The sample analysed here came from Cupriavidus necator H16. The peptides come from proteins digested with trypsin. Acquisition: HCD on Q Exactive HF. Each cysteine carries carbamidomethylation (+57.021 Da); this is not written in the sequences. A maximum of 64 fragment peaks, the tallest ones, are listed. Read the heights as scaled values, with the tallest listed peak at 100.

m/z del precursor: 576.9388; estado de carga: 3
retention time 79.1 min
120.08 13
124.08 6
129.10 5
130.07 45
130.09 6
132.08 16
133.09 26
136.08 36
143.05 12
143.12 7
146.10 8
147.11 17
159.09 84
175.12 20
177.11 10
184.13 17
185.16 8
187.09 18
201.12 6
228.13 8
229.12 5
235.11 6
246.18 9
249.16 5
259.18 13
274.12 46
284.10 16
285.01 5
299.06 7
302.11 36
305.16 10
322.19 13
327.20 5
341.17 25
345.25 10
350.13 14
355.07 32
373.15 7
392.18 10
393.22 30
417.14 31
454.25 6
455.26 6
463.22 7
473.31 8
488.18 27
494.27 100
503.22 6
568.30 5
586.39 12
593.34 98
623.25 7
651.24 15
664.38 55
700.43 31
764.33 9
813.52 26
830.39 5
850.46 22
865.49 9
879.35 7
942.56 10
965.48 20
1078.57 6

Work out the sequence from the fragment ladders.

A precursor at m/z 576.9388 with charge 3+ means a neutral mass of 1727.795 Da.

From a start of water plus a proton (19.018), the y ions read from the C-terminal end:
y1 175.12: +156.10 = R
y2 322.19: +147.07 = F
y3 393.22: +71.03 = A
y4 494.27: +101.05 = T
y5 593.34: +99.07 = V
y6 664.38: +71.04 = A
y7 850.46: +186.08 = W
y8 965.48: +115.02 = D
y9 1078.57: +113.09 = L/I
Subtracting the last y ion from MH+: 650.23 = a stretch that the mass alone does not identify

b ladder, read from the N-terminal end, beginning with a proton (1.007):
b2 302.11: +301.10 = tentatively D + W, order unknown
b3 417.14: +115.03 = D
b4 488.18: +71.04 = A
b5 651.24: +163.06 = Y
b6 764.33: +113.09 = L/I
b7 879.35: +115.02 = D

That gives [gap 301.10]DAYLDWAVTAFR; these steps do not settle the rest. I and L are not distinguished.

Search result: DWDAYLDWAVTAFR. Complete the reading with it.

Gap 301.10 -> DW (301.106)
The peptide's calculated mass is 1727.794 Da.

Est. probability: 99%
Peak assignments: 120.08 (immonium F) | 136.08 (immonium Y) | 159.09 (immonium W) | 175.12 (y1) | 201.12 (VT internal) | 229.12 (LD internal) | 235.11 (AY internal) | 274.12 (a2) | 284.10 (b2-H2O) | 302.11 (b2) | 305.16 (y2-NH3) | 322.19 (y2) | 350.13 (DAY internal) | 373.15 (WDA internal) | 392.18 (YLD internal) | 393.22 (y3) | 417.14 (b3) | 463.22 (DAYL internal) | 488.18 (b4) | 494.27 (y4) | 593.34 (y5) | 623.25 (a5) | 651.24 (b5) | 664.38 (y6) | 764.33 (b6) | 850.46 (y7) | 879.35 (b7) | 965.48 (y8) | 1078.57 (y9)